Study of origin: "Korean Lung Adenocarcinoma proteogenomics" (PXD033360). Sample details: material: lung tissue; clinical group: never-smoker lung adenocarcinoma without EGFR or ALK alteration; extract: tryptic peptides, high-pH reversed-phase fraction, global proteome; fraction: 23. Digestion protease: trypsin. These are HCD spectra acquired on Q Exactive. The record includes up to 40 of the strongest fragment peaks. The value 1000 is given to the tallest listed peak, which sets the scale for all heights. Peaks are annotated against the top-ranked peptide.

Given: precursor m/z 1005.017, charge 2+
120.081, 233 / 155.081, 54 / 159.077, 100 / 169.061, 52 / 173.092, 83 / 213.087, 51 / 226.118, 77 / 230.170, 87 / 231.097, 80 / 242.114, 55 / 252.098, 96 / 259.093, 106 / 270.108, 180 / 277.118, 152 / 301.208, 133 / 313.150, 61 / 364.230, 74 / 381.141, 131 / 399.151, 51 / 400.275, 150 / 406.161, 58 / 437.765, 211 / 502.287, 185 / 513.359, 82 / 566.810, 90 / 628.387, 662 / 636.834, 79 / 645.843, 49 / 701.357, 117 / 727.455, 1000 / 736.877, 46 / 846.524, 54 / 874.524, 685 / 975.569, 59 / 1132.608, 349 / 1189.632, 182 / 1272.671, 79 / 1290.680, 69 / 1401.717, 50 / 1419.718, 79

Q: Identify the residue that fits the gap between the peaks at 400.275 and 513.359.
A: Measured gap 113.084 versus residue mass 113.084: a match to leucine or isoleucine (L/I).

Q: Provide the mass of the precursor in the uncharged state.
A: Mass (neutral) 2008.019 Da, computed as (m/z − 1.00728) × 2.

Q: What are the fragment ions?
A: [(301.208, "b_1 +(tmt)-A"), (400.275, "b_2 +V"), (513.359, "b_3 +L"), (628.387, "b_4 +D"), (727.455, "b_5 +V"), (874.524, "b_6 +F"), (1132.608, "b_8 +EE"), (1189.632, "b_9 +G"), (1290.680, "b_10 +T"), (1419.718, "b_11 +E"), (1272.671, "b_10-H2O"), (1401.717, "b_11-H2O"), (846.524, "a_6"), (155.081, "int. AT-H2O"), (159.077, "int. GT"), (173.092, "int. AT"), (213.087, "int. TE-H2O"), (231.097, "int. TE"), (259.093, "int. EE"), (277.118, "int. FE"), (406.161, "int. FEE"), (120.081, "F immonium"), (230.170, "whole tag")]

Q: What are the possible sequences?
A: (tmt)-AVLDVFEEGTEASAATAV
Chance of being right: 99%
Could also be: none

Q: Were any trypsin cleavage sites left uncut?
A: No missed sites.